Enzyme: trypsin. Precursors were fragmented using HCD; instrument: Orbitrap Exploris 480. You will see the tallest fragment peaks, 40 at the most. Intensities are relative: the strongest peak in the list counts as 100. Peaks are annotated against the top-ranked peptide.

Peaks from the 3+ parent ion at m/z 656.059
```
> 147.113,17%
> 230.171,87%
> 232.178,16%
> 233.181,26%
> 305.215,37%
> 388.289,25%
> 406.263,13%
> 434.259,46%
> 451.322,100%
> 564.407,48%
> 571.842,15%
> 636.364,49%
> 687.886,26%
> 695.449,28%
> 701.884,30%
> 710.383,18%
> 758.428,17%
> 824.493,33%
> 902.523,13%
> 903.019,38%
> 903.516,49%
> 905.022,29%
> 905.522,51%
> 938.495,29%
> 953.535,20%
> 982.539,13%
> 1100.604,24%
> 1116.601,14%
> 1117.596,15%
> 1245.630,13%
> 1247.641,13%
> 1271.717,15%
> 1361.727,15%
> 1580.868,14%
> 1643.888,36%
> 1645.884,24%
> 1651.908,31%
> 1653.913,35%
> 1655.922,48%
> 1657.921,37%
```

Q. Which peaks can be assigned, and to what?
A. 305.22 -> cleaved tag; 406.26 -> a1; 434.26 -> b1; 451.32 -> y1; 564.41 -> y2; 571.84 -> b4++; 636.36 -> b5++; 695.45 -> y3; 701.88 -> b6++; 758.43 -> b7++; 824.49 -> y4; 953.54 -> y5; 1100.60 -> y6; 1271.72 -> b5

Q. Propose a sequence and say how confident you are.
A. {"[+304.2071]-EK[+304.2071]FEEMIK[+304.2071]": "99%"}

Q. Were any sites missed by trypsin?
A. The chain stayed uncut after K2, which makes 1.

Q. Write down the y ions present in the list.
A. y1, y2, y3, y4, y5 and y6.

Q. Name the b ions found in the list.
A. b1, b4, b5, b6 and b7.

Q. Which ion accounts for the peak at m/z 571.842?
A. m/z 571.842 is labelled b4++, which refers to the first 4 residues (EKFE), charge 2+.